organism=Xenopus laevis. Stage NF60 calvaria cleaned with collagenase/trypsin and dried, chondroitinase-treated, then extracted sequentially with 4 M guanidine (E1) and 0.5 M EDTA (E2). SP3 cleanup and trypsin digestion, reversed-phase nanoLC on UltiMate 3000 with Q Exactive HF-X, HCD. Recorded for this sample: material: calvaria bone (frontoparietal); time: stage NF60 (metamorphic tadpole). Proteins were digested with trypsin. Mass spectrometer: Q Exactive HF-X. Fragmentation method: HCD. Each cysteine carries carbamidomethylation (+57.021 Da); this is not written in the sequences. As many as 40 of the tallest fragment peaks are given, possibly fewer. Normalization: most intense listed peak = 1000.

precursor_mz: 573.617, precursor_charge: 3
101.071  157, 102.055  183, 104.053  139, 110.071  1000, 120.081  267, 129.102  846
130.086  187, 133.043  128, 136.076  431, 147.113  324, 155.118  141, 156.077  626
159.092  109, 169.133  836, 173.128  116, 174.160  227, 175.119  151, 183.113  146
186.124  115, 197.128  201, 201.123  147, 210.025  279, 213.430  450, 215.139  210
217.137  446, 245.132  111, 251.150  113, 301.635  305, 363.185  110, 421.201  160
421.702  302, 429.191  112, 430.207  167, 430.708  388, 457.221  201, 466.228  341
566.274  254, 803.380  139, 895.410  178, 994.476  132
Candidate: LMETLHVESLHCLH
Reliability: almost certain
Next best: nothing close
Mods: only the fixed ones | Elemental formula: C74H119N21O22S2 | Theoretical neutral mass: 1717.8280 Da | Explained intensity: 34% | Cleavages seen: 7 of 13 | Neutral mass: 1717.829 Da | Cleavage: one end was not made by the enzyme | Order taken from the database: E3-L5, E8-H11, C12-L13
Ions assigned: 110.071 H immonium | 156.077 y1 | 217.137 a2 | 566.274 y9^2+ | 102.055 E immonium | 895.410 y7 | 803.380 y13^2+ | 104.053 M immonium | 994.476 y8 | 133.043 C(cam) immonium | 251.150 y2-H2O | 429.191 y3 | 245.132 b2 | 363.185 b6^2+